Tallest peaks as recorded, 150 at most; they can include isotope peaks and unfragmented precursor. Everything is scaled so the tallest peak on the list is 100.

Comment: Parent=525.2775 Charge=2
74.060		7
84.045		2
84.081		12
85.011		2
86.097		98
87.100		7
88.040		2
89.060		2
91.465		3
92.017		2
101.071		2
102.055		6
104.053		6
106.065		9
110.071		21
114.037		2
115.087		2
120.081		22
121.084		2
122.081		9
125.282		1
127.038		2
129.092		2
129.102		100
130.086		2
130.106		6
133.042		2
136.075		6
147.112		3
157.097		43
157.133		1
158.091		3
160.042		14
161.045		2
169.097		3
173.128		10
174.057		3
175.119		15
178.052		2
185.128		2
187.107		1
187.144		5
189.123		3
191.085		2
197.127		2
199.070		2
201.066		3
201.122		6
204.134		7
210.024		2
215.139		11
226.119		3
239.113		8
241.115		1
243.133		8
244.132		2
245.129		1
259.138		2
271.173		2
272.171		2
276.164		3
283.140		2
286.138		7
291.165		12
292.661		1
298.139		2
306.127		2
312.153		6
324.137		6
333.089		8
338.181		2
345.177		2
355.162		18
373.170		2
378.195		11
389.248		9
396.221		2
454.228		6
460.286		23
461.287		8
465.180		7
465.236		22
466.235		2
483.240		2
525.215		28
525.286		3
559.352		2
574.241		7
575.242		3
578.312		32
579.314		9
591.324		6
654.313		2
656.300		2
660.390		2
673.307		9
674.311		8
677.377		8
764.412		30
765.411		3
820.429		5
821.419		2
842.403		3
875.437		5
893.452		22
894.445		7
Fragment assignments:
147.112: y(1) +K
204.134: y(2) +G
291.165: y(3) +S
378.195: y(4) +S
578.312: y(6) +LS
677.377: y(7) +V
764.412: y(8) +S
893.452: y(9) +E
157.097: b(1) +[Carbamyl]-I
286.138: b(2) +E
373.170: b(3) +S
130.086: y(1)-NH3
187.107: y(2)-NH3
875.437: y(9)-H2O
355.162: b(3)-H2O
454.228: b(4)-H2O
129.102: a(1)
345.177: a(3)
173.128: int LS-CO
201.122: int LS
84.045: immonium E-H2O
84.081: immonium K-NH3
86.097: immonium L/I
102.055: immonium E
87.100: immonium L/I M+1
130.106: a(1) M+1
579.314: y(6) M+1
765.411: y(8) M+1
Assignment: [Carbamyl]-IESVLSSSGK
Match confidence: fairly high, 90%
Modified residues: carbamylation on the N-terminus | Calculated mass: 1048.5401 Da | Precursor mass error: +0.4 ppm | Cleavages seen: 8 of 9 | Protein match: Ganglioside GM2 activator (GM2A, P17900) | Protein positions: 170-179

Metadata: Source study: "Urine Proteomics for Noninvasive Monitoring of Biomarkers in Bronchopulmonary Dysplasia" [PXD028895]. Sample origin: Homo sapiens. The sample: material: urine; time: within 72 hours of birth; extract: MStern Blotting tryptic digest. Enzyme: trypsin. The mass spectrometer used was Q Exactive, with HCD as the fragmentation method.